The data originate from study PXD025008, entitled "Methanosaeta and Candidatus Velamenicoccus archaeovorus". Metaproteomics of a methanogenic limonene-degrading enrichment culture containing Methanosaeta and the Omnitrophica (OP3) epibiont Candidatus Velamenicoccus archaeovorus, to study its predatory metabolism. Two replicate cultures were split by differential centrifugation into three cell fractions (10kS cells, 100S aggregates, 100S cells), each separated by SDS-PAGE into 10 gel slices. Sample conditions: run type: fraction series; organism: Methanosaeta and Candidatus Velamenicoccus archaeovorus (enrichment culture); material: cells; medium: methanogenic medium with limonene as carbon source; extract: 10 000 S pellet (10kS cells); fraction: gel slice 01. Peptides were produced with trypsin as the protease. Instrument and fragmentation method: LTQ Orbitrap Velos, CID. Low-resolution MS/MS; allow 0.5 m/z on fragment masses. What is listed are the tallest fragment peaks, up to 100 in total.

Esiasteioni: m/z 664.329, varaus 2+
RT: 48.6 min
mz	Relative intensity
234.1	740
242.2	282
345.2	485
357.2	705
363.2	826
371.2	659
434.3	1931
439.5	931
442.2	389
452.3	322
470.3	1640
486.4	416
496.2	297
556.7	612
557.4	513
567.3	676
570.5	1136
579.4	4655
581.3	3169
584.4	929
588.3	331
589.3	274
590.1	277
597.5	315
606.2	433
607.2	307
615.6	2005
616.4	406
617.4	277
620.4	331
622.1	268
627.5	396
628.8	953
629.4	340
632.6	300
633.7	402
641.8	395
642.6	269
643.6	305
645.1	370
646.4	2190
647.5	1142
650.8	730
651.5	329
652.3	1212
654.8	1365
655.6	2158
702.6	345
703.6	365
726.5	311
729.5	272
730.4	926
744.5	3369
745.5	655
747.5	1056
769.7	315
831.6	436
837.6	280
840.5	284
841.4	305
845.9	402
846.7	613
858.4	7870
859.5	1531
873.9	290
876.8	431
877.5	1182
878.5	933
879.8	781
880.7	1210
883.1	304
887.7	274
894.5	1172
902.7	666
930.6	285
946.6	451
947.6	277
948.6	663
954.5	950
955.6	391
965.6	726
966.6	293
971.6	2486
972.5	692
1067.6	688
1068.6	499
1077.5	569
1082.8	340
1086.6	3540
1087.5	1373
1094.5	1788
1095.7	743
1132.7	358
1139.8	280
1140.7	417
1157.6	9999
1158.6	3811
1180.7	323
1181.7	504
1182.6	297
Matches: {"AVADLNYFAESK": "near certain"}
Mods: none | Chemical formula: C60H90N14O20 | Monoisotopic mass: 1326.6456 Da | Cleavages seen: 11 of 11 | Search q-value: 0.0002 | Measured neutral mass: 1326.643 Da
Identified fragments:
234.1 → y2
363.2 → y3
434.3 → y4
581.3 → y5
744.5 → y6
858.4 → y7
971.6 → y8
1086.6 → y9
1157.6 → y10
579.4 → y10^2
628.8 → y11^2
242.2 → b3
357.2 → b4
470.3 → b5
584.4 → b6
747.5 → b7
894.5 → b8
965.6 → b9
1094.5 → b10
1181.7 → b11
345.2 → y3-H2O
840.5 → y7-H2O
841.4 → y7-NH3
954.5 → y8-NH3
570.5 → y10-H2O^2
452.3 → b5-H2O
567.3 → b6-NH3
729.5 → b7-H2O
730.4 → b7-NH3
877.5 → b8-NH3
1077.5 → b10-NH3
655.6 → precursor-H2O^2
745.5 → y6 M+1
859.5 → y7 M+1
955.6 → y8-NH3 M+1
966.6 → b9 M+1
972.5 → y8 M+1
1087.5 → y9 M+1
1095.7 → b10 M+1
1158.6 → y10 M+1
1182.6 → b11 M+1